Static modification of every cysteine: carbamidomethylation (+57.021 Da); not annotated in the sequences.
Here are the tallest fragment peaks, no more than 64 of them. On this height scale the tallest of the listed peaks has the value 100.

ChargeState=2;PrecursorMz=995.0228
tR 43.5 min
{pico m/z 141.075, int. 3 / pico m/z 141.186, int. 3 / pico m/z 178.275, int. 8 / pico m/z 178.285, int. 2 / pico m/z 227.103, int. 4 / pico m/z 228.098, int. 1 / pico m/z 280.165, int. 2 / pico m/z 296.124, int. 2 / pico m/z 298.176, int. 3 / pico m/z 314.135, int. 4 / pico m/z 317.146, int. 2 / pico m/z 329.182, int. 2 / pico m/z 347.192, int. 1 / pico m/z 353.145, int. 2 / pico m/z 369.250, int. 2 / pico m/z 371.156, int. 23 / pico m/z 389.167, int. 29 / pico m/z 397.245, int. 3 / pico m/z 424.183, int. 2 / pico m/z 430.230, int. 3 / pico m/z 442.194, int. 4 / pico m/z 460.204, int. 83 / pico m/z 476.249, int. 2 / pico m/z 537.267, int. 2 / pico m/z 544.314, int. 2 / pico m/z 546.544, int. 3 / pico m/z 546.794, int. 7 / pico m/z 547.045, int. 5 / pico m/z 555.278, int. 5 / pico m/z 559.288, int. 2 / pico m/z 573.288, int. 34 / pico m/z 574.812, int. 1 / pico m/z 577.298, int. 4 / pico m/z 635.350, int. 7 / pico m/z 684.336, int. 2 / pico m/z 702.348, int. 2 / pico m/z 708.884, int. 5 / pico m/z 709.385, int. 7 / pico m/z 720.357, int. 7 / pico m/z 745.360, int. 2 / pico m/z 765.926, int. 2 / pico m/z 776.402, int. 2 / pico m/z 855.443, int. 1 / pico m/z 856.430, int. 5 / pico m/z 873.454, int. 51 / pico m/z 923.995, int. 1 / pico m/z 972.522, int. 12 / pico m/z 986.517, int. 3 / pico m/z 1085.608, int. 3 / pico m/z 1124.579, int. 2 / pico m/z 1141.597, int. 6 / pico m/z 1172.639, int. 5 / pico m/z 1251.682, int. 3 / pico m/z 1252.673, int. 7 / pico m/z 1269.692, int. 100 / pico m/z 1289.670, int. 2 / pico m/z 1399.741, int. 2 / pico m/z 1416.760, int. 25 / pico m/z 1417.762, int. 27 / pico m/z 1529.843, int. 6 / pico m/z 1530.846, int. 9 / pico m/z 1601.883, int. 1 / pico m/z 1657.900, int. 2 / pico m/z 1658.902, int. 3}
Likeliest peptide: [+42.0106]-TTSGALFPSLVPGSRGASNK (0.99)
Elemental formula: C86H141N25O29
Explained intensity: 86%
Bond coverage: 11 of 19
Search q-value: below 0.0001
Protein: Proteasomal ubiquitin receptor ADRM1 (ADRM1, Q16186)
Observed mass: 1988.031 Da
Stretches of unproven order: T1-S3, G13-R15, G16-K20
Fragment ions:
227.103  b2-H2O
280.165  int(PSL-H2O)
298.176  int(PSL)
314.135  b3-H2O
317.146  int(TSGA)
329.182  int(SGAL)
371.156  b4-H2O
389.167  b4
397.245  int(PSLV)
442.194  b5-H2O
460.204  b5
476.249  y5
555.278  b6-H2O
573.288  b6
635.350  y13^2
702.348  b7-H2O
708.884  y14^2
709.385  y14^2 isotope
720.357  b7
776.402  y8
855.443  y9-H2O
856.430  y9-NH3
873.454  y9
972.522  y10
986.517  parent-NH3^2
1085.608  y11
1172.639  y12
1251.682  y13-H2O
1269.692  y13
1399.741  y14-NH3
1416.760  y14
1417.762  y14 isotope
1529.843  y15
1530.846  y15 isotope
1657.900  y17
1658.902  y17 isotope

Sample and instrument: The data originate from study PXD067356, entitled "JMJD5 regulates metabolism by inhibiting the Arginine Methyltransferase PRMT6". The study's record names Homo sapiens and Mus musculus. Sample conditions: genotype: JMJD5 wild type. Digestion: trypsin. The spectra come from Orbitrap Fusion Lumos, and fragmentation was by HCD.